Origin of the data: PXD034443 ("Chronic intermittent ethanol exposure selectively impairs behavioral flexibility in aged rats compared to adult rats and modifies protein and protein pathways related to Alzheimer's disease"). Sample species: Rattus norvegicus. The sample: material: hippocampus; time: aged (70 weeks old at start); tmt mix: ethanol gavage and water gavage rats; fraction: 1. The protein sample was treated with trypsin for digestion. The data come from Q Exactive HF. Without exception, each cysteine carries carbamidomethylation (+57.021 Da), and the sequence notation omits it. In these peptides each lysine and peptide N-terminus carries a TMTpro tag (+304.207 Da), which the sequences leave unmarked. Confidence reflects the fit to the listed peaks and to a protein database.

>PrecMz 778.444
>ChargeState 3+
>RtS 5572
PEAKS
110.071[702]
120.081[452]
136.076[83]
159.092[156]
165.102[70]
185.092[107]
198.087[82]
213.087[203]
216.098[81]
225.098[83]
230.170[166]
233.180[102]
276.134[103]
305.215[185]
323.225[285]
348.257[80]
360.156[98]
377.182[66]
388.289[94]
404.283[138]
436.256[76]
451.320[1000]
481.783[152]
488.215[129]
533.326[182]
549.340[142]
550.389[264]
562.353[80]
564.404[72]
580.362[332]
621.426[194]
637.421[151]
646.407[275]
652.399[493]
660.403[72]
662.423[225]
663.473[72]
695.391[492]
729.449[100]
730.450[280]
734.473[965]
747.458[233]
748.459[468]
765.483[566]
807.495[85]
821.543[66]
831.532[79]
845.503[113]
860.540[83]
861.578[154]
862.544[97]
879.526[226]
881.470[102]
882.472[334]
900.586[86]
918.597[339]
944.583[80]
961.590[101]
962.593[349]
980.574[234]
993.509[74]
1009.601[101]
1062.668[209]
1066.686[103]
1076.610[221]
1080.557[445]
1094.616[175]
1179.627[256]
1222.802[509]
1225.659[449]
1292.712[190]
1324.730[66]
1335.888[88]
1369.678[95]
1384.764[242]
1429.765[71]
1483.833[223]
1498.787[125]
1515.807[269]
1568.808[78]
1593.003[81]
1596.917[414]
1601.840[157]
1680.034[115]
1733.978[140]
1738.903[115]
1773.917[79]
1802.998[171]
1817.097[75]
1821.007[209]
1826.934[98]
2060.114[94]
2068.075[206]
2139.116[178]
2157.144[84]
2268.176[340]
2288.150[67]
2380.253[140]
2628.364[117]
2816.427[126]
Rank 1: SFLLNTNMVFQPSVK
Assignment confidence: 0.99
Modifications: only the fixed ones | Formula: C95[13C]14H175N21[15N]4O28S | Matched intensity: 28% | Cleavages seen: 11 of 14 | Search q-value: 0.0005 | Precursor neutral mass: 2332.310 Da
Matched peaks:
* 120.081 = immonium F
* 305.215 = tag ion
* 451.320 = y1
* 550.389 = y2
* 637.421 = y3
* 652.399 = b3
* 734.473 = y4
* 765.483 = b4
* 845.503 = y5-NH3
* 879.526 = b5
* 980.574 = b6
* 1009.601 = y6
* 1076.610 = b7-H2O
* 1094.616 = b7
* 1225.659 = b8
* 1324.730 = b9
Probable co-eluting peptide: VELTITPDFQWDEK/3 at m/z 777.09, with b2 533.326, y2 580.362, b3 646.407, y3 695.391, b4 747.458, b5 860.540, y4 881.470, b6 961.590